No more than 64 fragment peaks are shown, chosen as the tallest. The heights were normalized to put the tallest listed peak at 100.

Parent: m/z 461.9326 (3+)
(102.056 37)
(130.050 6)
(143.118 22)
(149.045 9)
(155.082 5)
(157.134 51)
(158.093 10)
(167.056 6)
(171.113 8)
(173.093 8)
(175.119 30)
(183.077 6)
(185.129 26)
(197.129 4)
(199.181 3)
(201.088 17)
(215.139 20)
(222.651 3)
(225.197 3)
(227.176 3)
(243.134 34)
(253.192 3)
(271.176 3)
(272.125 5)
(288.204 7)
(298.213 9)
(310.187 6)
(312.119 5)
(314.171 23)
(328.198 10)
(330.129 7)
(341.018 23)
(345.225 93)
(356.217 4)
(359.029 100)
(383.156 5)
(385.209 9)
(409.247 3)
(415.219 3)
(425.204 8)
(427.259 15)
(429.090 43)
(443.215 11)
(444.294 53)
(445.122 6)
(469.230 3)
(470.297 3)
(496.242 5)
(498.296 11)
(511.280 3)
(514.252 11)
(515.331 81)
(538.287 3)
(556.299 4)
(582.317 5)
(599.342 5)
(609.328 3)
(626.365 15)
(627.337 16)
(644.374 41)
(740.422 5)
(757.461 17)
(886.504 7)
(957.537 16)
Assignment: ALLEAELEAVGIR - 99%
Elemental formula: C61H106N16O20; Matched intensity: 73%; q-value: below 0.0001; Taxon: Gibberella zeae; Observed mass: 1382.776 Da; Residues the ladder does not order: A1-L2
Peaks accounted for:
102.056 → imm. E
143.118 → int. AV-CO
157.134 → a2+
158.093 → y1-NH3+
171.113 → int. AV
173.093 → int. EA-CO
175.119 → y1+
183.077 → int. EA-H2O
185.129 → b2+
199.181 → int. LL-CO
201.088 → int. EA
215.139 → int. LE-CO
222.651 → y4++
227.176 → int. LL
243.134 → int. LE
271.176 → y2-NH3+
288.204 → y2+
298.213 → b3+
312.119 → int. EAE-H2O
314.171 → int. LEA
328.198 → y3-NH3+
330.129 → int. EAE
345.225 → y3+
356.217 → int. LLE
409.247 → b4-H2O+
427.259 → b4+
443.215 → int. LEAE
444.294 → y4+
470.297 → a5+
498.296 → b5+
515.331 → y5+
599.342 → a6+
609.328 → b6-H2O+
626.365 → y6-H2O+
627.337 → b6+
644.374 → y6+
740.422 → b7+
757.461 → y7+
886.504 → y8+
957.537 → y9+

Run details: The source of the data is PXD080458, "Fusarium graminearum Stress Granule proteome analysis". Organism of origin: Fusarium graminearum. The sample: extract: stress granule-enriched fraction. Protease for the digest: trypsin. The instrument in this experiment was Q Exactive.